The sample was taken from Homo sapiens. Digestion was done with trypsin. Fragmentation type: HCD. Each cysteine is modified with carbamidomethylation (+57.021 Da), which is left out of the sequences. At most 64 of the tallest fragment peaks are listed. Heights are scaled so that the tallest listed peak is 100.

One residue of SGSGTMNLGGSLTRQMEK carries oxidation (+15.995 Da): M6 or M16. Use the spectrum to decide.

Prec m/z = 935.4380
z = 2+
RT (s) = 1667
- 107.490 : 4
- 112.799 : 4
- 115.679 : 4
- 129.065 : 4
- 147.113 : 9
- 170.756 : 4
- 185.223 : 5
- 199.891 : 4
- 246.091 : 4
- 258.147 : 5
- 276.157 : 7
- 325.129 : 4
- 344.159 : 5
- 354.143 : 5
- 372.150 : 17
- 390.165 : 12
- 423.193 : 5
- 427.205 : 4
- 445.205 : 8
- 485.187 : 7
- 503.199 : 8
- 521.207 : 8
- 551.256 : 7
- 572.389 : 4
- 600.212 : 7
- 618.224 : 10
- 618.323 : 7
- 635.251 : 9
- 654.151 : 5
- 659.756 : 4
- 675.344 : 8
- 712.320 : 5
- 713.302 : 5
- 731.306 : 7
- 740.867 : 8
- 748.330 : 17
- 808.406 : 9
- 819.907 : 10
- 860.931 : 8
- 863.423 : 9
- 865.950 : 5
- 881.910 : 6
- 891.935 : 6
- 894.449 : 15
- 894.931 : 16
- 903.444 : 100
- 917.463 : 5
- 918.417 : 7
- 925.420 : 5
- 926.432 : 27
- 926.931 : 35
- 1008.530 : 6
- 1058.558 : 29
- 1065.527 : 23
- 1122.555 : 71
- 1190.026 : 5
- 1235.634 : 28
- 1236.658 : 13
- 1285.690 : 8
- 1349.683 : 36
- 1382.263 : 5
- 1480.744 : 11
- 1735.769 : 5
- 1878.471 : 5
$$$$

The site is M16: SGSGTMNLGGSLTRQM(ox)EK. Putting the modification on M16 matches y10 at 1122.555, y11 at 1235.634 and y12 at 1349.683; putting it on M6 does not.

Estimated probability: 0.99
Ions assigned:
mz,ion
147.113,y1
246.091,MN internal
258.147,y2-H2O
276.157,y2
372.150,b5-H2O
390.165,b5
423.193,y3
503.199,b6-H2O
521.207,b6
551.256,y4
618.224,b7-NH3
618.323,y11^2+
635.251,b7
675.344,y12^2+
731.306,b8-NH3
740.867,y13^2+
748.330,b8
808.406,y6
819.907,y15^2+
863.423,y16^2+
891.935,y17^2+
903.444,p-CH4SO^2+
926.432,p-H2O^2+
926.931,p-NH3^2+
1008.530,y8
1065.527,y9
1122.555,y10
1235.634,y11
1285.690,y12-CH4SO
1349.683,y12
1480.744,y13